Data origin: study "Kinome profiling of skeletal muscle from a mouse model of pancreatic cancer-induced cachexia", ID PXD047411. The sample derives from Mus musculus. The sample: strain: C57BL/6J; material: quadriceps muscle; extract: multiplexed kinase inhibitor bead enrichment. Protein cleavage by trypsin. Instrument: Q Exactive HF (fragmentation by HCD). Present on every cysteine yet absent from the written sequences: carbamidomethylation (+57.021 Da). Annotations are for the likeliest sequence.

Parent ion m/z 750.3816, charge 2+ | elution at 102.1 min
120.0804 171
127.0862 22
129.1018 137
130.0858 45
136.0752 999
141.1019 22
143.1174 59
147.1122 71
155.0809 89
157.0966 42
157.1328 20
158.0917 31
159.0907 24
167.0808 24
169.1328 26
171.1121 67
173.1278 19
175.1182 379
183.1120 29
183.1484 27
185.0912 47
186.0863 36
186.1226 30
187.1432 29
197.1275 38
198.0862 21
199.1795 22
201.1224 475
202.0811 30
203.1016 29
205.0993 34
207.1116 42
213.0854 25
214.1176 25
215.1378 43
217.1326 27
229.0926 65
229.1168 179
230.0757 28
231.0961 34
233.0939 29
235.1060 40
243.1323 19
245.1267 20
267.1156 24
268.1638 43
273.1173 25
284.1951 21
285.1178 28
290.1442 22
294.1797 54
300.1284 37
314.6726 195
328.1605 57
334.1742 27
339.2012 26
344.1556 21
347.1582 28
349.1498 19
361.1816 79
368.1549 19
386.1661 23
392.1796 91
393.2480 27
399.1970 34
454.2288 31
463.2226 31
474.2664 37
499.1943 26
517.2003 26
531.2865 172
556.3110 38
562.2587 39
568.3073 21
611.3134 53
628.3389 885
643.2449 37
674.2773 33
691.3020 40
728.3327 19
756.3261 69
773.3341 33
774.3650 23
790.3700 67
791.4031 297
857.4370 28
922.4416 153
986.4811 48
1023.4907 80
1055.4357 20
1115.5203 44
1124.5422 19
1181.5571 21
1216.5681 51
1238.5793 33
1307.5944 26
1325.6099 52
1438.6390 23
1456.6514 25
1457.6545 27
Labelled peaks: 136.0752: imm(Y) | 120.0804: imm(F) | 129.1018: y1-H2O | 147.1122: y1 | 171.1121: b2 | 143.1174: a2 | 294.1797: y2 | 1216.5681: y10 | 986.4811: y8 | 130.0858: y1-NH3 | 1115.5203: y9 | 556.3110: y4 | 857.4370: y7 | 393.2480: y3 | 284.1951: b3
Best candidate: LGLTEEDSVYVFK
Conf.: almost certain, 99%
PTMs: none
Mass error: -4.6 ppm
Intensity explained: 26%
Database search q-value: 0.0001
Protein: Calsequestrin-1 (Casq1, O09165)
Organism: Mus musculus
Order not fixed by the main ion series: L1-G2, D7-V9